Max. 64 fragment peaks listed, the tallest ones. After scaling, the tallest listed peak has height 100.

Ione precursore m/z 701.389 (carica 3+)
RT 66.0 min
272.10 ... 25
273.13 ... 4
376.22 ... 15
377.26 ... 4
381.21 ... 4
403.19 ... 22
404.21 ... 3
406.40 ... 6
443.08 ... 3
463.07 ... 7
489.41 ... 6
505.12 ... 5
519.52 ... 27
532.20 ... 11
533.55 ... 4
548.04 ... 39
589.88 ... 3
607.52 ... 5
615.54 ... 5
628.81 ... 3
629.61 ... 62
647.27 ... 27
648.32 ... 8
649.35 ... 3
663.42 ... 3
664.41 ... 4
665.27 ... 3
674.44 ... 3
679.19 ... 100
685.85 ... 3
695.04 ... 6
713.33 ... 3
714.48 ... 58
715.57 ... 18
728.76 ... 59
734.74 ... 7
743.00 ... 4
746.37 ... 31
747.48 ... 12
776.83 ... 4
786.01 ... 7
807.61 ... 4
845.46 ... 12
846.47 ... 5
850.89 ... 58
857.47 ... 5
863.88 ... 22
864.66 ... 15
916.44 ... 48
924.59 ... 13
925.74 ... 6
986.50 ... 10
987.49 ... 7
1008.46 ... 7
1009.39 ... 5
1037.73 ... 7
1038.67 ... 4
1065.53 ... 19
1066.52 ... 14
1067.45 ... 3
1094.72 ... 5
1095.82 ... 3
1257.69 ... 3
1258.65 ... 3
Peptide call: (+229.16)-AQATIPLLGYVVDEMPR
Posterior probability: 99%
Modifications: a TMT 6/10/11-plex tag on the N-terminus; Calculated monoisotopic mass: 2101.1445 Da; Matched intensity: 80%; Source protein: FYVE, RhoGEF and PH domain-containing protein 4 (FGD4, Q96M96); Protein positions: 685-701; Neutral mass: 2101.145 Da; Stretches of unproven order: A1-I5, P6-L7, P16-R17
Labelled peaks:
m/z 272.10: y2
m/z 403.19: y3
m/z 404.21: y3 isotope
m/z 519.52: b8++
m/z 532.20: y4
m/z 548.04: b9++
m/z 589.88: y10++
m/z 629.61: b10++
m/z 647.27: y5
m/z 648.32: y5 isotope
m/z 679.19: b11++
m/z 695.04: y12++
m/z 714.48: b5
m/z 715.57: b5 isotope
m/z 728.76: b12++
m/z 746.37: y6
m/z 747.48: y6 isotope
m/z 786.01: b13++
m/z 845.46: y7
m/z 846.47: y7 isotope
m/z 850.89: b14++
m/z 916.44: b15++
m/z 924.59: b7
m/z 925.74: b7 isotope
m/z 1008.46: y8
m/z 1009.39: y8 isotope
m/z 1037.73: b8
m/z 1038.67: b8 isotope
m/z 1065.53: y9
m/z 1066.52: y9 isotope
m/z 1094.72: b9
m/z 1095.82: b9 isotope
m/z 1257.69: b10

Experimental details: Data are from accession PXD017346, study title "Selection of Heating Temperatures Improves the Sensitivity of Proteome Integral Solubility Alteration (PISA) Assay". The sample originates from Homo sapiens. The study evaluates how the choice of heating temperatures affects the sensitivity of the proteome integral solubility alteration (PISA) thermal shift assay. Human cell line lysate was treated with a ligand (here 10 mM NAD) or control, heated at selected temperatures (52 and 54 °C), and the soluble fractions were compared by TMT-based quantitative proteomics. Recorded for this sample: material: cell line lysate. Enzymatic digestion was performed using trypsin. MS instrument: Orbitrap Fusion | fragmentation: CID. The fragment scans are low resolution (about ±0.5 m/z).